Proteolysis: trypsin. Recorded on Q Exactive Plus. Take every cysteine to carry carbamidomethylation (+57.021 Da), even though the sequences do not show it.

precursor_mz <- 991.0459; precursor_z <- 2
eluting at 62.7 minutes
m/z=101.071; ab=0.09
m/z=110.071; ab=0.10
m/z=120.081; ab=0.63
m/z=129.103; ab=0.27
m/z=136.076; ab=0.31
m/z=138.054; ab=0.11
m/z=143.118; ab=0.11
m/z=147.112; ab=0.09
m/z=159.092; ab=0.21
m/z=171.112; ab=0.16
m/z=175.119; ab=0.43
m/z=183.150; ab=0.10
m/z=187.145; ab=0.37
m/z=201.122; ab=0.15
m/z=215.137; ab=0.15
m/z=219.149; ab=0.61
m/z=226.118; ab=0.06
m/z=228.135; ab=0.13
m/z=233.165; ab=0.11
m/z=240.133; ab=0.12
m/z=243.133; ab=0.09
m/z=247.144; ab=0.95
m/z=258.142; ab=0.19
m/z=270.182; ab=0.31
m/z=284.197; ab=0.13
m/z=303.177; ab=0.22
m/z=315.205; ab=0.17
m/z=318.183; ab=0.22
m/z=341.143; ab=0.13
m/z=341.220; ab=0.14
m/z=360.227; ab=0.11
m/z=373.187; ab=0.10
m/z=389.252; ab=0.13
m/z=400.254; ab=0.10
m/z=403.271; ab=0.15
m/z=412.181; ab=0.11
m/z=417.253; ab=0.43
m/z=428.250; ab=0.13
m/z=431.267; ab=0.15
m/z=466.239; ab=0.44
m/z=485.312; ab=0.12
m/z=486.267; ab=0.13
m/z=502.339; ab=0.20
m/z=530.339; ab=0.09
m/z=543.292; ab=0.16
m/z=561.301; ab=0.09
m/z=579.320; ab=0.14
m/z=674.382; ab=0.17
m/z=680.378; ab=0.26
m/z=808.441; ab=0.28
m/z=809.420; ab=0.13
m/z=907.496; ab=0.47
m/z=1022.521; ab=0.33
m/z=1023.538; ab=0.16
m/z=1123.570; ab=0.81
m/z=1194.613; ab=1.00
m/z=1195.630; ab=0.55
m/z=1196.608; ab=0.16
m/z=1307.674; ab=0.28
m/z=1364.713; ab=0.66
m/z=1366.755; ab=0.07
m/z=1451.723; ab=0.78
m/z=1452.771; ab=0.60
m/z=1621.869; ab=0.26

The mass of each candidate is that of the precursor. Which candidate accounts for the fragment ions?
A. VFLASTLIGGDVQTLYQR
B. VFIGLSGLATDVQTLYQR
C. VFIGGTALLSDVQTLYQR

Candidate B. Matched b and y ions stand at 12 for A, 19 for B and 12 for C.

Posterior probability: 99%
Annotated peaks: 101.071 = Q immonium, 120.081 = F immonium, 136.076 = Y immonium, 143.118 = int(IG-CO), 171.112 = int(IG), 175.119 = y1, 187.145 = int(TL-CO), 201.122 = int(LS), 215.137 = int(TL), 219.149 = a2, 228.135 = int(VQ), 240.133 = int(GLS-H2O), 247.144 = b2, 258.142 = int(GLS), 284.197 = int(IGL), 303.177 = y2, 318.183 = int(FIG), 360.227 = b3, 389.252 = a4, 417.253 = b4, 431.267 = int(FIGL), 466.239 = y3, 502.339 = a5, 530.339 = b5, 579.320 = y4, 674.382 = b7, 680.378 = y5, 808.441 = y6, 907.496 = y7, 1022.521 = y8, 1123.570 = y9, 1194.613 = y10, 1307.674 = y11, 1364.713 = y12, 1451.723 = y13, 1621.869 = y15